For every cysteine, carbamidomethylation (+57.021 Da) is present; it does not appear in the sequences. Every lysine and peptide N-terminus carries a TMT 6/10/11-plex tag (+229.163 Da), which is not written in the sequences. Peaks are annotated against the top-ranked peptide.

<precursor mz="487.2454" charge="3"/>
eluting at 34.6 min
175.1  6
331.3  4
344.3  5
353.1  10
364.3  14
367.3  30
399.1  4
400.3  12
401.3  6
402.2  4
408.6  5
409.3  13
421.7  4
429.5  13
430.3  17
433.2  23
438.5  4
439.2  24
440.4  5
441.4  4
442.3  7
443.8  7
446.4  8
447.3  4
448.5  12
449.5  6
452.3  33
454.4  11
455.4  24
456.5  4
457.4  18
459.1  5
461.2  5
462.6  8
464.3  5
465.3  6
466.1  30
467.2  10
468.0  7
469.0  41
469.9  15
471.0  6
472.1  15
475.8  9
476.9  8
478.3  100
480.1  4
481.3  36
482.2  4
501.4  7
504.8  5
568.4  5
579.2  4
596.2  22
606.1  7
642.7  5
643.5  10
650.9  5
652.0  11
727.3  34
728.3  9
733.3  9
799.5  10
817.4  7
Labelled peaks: 175.1 is y1, 364.3 is y6^2+, 367.3 is b4^2+, 400.3 is y3, 429.5 is b9^3+, 433.2 is y7^2+, 459.1 is b2, 481.3 is parent-H2O^3+, 596.2 is b3, 643.5 is b9^2+, 727.3 is y6, 728.3 is y6 isotope, 733.3 is b4
First choice: DNHHPETPQR
Confidence: 0.98
Not ruled out: nothing close
Theoretical neutral mass: 1458.7167 Da
Error: -1.6 ppm
Matched intensity: 28%
Backbone bonds with an ion: 5 of 9
Species: Rattus norvegicus
Measured neutral mass: 1458.714 Da
Specificity: one end was not made by the enzyme
Order taken from the database: D1-N2, P5-T7, P8-Q9

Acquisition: The sample comes from Rattus norvegicus. Recorded for this sample: strain: Han Wistar (RjHan:WI); time: 12 weeks on diet; diet: CDAA and CSAA animals mixed in one TMT plex. The digestion used trypsin. The instrument in this experiment was Orbitrap Fusion Lumos; ions were fragmented by CID. Fragments were measured at unit resolution, so match them within 0.5 m/z.